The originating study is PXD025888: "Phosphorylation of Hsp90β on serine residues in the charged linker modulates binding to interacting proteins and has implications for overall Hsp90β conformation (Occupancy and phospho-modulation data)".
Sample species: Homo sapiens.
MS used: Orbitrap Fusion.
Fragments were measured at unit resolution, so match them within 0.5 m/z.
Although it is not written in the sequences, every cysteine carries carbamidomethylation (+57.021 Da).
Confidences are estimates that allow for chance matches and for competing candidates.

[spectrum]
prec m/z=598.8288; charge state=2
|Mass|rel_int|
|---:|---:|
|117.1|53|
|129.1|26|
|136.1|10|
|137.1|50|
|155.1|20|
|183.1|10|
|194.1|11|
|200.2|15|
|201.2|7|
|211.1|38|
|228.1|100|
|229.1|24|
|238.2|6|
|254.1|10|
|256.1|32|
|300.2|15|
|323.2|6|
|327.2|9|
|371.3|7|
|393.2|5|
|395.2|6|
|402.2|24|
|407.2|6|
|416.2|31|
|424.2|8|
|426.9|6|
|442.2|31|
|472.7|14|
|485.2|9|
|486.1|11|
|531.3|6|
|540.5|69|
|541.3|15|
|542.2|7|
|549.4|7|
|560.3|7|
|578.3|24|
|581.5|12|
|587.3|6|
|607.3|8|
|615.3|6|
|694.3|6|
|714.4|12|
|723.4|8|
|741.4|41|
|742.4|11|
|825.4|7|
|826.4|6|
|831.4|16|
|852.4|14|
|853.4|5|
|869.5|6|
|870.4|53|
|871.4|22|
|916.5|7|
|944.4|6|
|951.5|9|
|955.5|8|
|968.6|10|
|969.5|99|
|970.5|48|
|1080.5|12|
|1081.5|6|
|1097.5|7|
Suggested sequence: VQVEYK(+8.01)GETK(+8.01) 0.99
Modifications: a heavy SILAC label on K6 and a heavy SILAC label on K10 | Calculated mass: 1195.6420 Da | Precursor error: +0.9 ppm | Share of listed intensity explained: 59% | Cleavages seen: 8 of 9 | Neutral mass: 1195.643 Da
Annotated peaks: {"228.1": "b2", "969.5": "y8", "870.4": "y7", "137.1": "y1-H2O", "970.5": "y8 isotope", "741.4": "y6", "211.1": "b2-NH3", "256.1": "y2", "442.2": "y4", "578.3": "y5", "871.4": "y7 isotope", "155.1": "y1", "200.2": "a2", "852.4": "y7-H2O", "1080.5": "y9-NH3", "742.4": "y6 isotope", "136.1": "Y immonium", "951.5": "y8-H2O", "327.2": "b3", "424.2": "y4-H2O", "723.4": "y6-H2O", "1097.5": "y9", "371.3": "y6++", "549.4": "y9++", "560.3": "y5-H2O", "1081.5": "y9-NH3 isotope", "238.2": "y2-H2O"}